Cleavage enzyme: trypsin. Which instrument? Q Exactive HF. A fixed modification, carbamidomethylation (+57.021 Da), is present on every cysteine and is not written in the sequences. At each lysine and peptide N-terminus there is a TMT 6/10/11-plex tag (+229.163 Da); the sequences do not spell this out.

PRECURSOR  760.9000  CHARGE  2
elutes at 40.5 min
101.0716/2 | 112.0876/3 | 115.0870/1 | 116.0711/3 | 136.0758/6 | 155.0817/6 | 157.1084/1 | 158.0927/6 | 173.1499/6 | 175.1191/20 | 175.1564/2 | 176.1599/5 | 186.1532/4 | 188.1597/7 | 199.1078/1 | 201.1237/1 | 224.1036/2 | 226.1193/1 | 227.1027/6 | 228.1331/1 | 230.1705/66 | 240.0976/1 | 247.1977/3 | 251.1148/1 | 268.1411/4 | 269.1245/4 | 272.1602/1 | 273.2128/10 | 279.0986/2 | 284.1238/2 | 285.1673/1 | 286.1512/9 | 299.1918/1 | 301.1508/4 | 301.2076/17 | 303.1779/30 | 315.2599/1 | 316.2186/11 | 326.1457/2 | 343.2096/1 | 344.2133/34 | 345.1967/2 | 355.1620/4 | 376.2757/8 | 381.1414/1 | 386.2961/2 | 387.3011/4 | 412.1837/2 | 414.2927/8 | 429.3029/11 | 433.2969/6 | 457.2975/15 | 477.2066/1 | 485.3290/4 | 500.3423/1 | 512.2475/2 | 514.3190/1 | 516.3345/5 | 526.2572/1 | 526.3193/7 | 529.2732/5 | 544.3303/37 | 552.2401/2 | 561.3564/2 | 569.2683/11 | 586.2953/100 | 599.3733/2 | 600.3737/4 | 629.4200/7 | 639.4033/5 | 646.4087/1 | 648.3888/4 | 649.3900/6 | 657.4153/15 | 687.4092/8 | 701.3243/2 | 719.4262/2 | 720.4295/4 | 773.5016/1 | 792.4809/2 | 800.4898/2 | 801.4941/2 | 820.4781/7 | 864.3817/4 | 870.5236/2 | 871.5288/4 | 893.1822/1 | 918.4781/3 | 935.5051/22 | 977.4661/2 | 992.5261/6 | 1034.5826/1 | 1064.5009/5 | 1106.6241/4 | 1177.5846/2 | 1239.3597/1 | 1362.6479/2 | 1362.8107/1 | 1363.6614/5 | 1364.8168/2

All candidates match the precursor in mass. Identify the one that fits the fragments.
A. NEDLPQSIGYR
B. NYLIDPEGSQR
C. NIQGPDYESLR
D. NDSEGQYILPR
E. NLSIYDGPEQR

It is E, NLSIYDGPEQR. Totals of matched b and y ions: 3 for A, 4 for B, 5 for C, 3 for D and 16 for E.

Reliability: 99%
Labelled peaks:
- 101.0716: Imm-Q
- 112.0876: Imm-R-NH3
- 136.0758: Imm-Y
- 155.0817: int GP
- 157.1084: y1-H2O
- 158.0927: y1-NH3
- 175.1191: y1
- 199.1078: int PE-CO
- 201.1237: int LS
- 227.1027: int PE
- 230.1705: tag ion
- 279.0986: int YD
- 284.1238: int GPE
- 285.1673: y2-H2O
- 286.1512: y2-NH3
- 303.1779: y2
- 316.2186: a1
- 344.2133: b1
- 355.1620: int PEQ
- 412.1837: int GPEQ
- 429.3029: a2
- 457.2975: b2
- 512.2475: y4-NH3
- 516.3345: a3
- 526.3193: b3-H2O
- 529.2732: y4
- 544.3303: b3
- 569.2683: y5-NH3
- 586.2953: y5
- 629.4200: a4
- 639.4033: b4-H2O
- 657.4153: b4
- 701.3243: y6
- 792.4809: a5
- 820.4781: b5
- 864.3817: y7
- 918.4781: b6-NH3
- 935.5051: b6
- 977.4661: y8
- 992.5261: b7
- 1064.5009: y9
- 1177.5846: y10